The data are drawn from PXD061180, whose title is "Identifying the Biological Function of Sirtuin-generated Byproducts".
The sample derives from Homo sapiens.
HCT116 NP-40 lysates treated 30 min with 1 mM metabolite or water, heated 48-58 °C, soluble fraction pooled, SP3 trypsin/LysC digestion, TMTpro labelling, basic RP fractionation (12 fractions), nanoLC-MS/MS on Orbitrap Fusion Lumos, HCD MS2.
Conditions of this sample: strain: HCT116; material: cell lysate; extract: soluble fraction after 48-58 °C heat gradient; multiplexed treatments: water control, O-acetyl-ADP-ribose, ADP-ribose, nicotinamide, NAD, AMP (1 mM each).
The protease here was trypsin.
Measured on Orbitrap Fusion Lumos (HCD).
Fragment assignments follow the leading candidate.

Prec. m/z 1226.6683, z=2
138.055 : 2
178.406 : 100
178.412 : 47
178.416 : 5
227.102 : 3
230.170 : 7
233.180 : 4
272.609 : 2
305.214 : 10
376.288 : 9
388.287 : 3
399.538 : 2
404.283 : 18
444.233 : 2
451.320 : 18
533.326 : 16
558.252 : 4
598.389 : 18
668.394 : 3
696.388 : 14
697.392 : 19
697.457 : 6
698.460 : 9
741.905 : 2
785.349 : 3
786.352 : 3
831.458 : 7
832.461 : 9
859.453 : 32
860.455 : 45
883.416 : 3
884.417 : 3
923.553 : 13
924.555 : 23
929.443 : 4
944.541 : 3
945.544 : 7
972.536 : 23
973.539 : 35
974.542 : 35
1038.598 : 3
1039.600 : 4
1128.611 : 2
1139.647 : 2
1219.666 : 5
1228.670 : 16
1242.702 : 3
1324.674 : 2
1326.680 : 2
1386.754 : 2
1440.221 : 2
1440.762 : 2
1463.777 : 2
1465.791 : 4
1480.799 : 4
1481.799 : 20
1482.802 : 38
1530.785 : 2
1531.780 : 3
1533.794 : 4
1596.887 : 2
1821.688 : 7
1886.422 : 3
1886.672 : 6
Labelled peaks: {"y1": 451.320, "y2": 598.389, "y3": 697.457, "y5": 923.553, "y11": 1480.799, "b1": 404.283, "b2": 533.326, "b3": 696.388, "b4": 859.453, "b5": 972.536, "y11-17": 1463.777, "a1": 376.288, "a3": 668.394, "a4": 831.458, "a5": 944.541, "int PGSTTN": 558.252, "whole tag": 305.214}
Putative peptide: [TMTpro]-VEYYIPGSTTNPEVFK[TMTpro] (prob. 0.99)
Mass error: +1.5 ppm | Intensity explained: 28% | Bond coverage: 9 of 15 | Taxon: Homo sapiens | Neutral mass: 2451.322 Da | Order taken from the database: P6-N11, P12-E13